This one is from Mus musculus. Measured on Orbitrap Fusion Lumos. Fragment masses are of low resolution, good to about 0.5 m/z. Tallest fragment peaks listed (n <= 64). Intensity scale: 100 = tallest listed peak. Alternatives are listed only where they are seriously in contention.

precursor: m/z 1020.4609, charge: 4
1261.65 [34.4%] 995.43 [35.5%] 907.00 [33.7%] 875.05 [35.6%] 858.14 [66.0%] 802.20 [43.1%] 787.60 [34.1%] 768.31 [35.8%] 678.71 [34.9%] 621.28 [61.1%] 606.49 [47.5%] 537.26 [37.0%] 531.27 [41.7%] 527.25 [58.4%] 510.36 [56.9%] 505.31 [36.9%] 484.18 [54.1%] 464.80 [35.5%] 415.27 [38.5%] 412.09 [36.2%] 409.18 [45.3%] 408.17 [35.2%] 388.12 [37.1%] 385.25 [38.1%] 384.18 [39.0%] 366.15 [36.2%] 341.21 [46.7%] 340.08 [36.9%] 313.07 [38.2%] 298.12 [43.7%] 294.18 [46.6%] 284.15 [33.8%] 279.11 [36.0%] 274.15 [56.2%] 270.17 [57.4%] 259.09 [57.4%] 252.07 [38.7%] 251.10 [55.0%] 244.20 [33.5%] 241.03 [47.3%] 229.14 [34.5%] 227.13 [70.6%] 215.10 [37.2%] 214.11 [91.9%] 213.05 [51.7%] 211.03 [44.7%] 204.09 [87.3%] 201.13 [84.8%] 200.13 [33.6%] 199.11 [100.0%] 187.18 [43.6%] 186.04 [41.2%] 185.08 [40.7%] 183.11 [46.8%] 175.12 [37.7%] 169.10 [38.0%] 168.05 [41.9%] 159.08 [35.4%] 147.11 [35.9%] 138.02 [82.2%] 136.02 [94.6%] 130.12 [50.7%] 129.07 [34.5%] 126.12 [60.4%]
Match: no peptide assigned
Precursor neutral mass: 4077.814 Da